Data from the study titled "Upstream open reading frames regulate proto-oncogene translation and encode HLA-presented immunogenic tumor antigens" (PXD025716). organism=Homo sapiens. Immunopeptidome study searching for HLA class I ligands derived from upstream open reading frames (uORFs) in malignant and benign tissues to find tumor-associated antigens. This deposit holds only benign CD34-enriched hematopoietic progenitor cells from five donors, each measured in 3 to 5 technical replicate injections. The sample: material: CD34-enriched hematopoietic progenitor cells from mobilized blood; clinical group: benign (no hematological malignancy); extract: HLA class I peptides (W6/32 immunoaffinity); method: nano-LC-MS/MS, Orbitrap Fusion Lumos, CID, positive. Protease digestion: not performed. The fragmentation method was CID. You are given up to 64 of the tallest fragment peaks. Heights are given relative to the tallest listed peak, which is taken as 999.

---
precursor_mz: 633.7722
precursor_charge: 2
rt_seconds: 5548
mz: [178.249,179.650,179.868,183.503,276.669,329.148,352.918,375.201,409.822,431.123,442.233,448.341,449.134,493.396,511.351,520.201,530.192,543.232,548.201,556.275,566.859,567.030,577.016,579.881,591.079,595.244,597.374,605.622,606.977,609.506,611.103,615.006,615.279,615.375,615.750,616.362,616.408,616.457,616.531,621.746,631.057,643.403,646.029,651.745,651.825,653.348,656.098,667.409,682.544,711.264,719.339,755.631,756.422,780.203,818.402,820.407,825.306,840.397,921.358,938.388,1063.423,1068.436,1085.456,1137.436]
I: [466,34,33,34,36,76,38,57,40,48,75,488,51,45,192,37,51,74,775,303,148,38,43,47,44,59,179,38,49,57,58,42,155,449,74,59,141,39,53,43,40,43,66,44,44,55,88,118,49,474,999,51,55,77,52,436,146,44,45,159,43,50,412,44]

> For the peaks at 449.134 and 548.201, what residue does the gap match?
Gap: 99.067 | Match: valine (V) | Residue mass: 99.068

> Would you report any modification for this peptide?
Yes. To be listed: oxidation on M2.

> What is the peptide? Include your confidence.
* GM(ox)DEVYNLFY (99%)

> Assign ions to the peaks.
y5 at 719.34; b5 at 548.20; b6 at 711.26; b9 at 1085.46; y4 at 556.28; b8 at 938.39; b7 at 825.31; y2 at 329.15; y3 at 442.23; int NLF at 375.20; y6 at 818.40; b4 at 449.13; b5-H2O at 530.19; b9-NH3 at 1068.44; b4-H2O at 431.12; b8-NH3 at 921.36

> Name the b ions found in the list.
b4, b5, b6, b7, b8 and b9.

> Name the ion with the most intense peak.
m/z 719.339 is due to y5, that is, the last 5 residues (YNLFY), charge 1+.